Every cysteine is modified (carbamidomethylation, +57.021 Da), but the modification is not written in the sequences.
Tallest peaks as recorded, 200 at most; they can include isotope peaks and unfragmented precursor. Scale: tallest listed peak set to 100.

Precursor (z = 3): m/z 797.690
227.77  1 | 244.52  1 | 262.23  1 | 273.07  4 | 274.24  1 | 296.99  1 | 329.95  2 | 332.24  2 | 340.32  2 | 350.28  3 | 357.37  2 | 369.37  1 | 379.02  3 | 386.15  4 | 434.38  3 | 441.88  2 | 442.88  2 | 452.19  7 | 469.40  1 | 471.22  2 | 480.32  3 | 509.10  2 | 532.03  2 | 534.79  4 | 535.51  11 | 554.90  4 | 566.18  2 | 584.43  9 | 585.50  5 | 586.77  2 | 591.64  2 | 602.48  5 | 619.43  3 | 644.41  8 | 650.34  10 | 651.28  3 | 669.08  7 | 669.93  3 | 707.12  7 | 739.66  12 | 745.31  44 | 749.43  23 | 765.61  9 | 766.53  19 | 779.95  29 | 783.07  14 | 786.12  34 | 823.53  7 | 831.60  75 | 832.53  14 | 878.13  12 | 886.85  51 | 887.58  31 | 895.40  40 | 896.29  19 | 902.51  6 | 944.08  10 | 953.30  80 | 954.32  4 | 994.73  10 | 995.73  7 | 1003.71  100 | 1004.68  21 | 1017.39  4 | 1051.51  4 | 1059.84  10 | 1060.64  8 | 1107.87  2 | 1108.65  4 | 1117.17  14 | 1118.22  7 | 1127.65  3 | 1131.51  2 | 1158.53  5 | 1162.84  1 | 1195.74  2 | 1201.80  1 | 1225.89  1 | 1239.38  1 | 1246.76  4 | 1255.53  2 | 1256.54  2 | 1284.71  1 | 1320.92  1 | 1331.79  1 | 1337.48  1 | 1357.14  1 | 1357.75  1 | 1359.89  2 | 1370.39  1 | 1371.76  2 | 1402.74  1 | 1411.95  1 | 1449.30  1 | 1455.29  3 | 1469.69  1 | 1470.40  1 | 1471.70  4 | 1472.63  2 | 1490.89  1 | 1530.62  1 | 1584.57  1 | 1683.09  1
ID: SANLTDQPSW[Trp->Kynurenin]NRDHDDTASTR - probable, 90%
Calculated monoisotopic mass: 2390.0483 Da
Cleavages seen: 13 of 20
Taxon: Homo sapiens
Observed mass: 2390.048 Da
Residues whose order the peaks leave open: S1-A2, N3-L4, N11-D13, A18-R21
Peak identities: y17++ = 1003.71 | y16++ = 953.30 | y14++ = 831.60 | y19+++ or b13++ = 745.31 | y15++ = 895.40 | y13++ = 783.07 | y19++ = 1117.17 | y12++ = 739.66 | y5 = 535.51 | y6 = 650.34 | y17-H2O++ = 994.73 | y16-H2O++ = 944.08 | y7 = 765.61 | b6-H2O = 584.43 | y11++ = 644.41 | y8 = 902.51 | b6 = 602.48 | y14+++ = 554.90 | y6 isotope = 651.28 | y4 = 434.38

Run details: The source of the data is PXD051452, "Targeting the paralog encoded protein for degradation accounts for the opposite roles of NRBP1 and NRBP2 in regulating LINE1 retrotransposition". The sample was prepared from Homo sapiens. Sample conditions: strain: MCF-7; material: cells; extract: immunoprecipitate, in-gel trypsin digest. The digest was prepared with trypsin. The fragment scans are low resolution (about ±0.5 m/z).